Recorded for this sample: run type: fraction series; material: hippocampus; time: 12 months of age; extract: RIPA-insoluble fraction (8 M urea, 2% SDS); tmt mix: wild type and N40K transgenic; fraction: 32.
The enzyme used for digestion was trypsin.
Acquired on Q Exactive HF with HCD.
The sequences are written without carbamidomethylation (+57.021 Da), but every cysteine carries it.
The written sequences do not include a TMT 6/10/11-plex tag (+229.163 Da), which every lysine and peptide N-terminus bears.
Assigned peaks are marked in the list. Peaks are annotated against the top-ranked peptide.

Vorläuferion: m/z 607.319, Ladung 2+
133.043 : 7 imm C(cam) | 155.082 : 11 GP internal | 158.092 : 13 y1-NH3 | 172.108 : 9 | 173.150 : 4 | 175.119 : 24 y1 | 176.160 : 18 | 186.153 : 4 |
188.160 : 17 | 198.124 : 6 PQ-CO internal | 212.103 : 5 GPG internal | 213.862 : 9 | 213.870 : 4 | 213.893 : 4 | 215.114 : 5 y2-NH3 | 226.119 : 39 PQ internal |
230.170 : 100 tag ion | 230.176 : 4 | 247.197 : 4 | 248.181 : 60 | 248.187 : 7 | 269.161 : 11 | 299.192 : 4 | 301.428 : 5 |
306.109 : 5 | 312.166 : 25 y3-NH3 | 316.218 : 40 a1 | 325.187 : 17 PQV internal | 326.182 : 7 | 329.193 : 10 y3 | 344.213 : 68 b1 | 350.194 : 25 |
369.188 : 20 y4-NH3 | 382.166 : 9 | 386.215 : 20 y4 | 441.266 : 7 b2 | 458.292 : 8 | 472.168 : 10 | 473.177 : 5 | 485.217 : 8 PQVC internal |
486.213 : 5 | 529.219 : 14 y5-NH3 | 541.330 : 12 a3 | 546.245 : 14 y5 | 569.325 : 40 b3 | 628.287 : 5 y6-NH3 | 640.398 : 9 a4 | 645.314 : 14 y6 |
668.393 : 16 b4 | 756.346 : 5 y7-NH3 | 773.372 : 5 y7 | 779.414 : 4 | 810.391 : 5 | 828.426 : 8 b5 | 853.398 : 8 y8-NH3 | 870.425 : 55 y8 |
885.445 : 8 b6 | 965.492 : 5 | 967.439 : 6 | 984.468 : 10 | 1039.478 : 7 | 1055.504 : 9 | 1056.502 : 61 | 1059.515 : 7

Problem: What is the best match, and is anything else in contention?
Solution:
1. NPQVCGPGR [0.99]

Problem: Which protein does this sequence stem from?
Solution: Latent-transforming growth factor beta-binding protein 4 (Ltbp4, Q8K4G1), residues 595 to 603.

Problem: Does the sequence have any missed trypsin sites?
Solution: No missed cleavages.

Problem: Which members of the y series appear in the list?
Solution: y1, y3, y4, y5, y6, y7 and y8.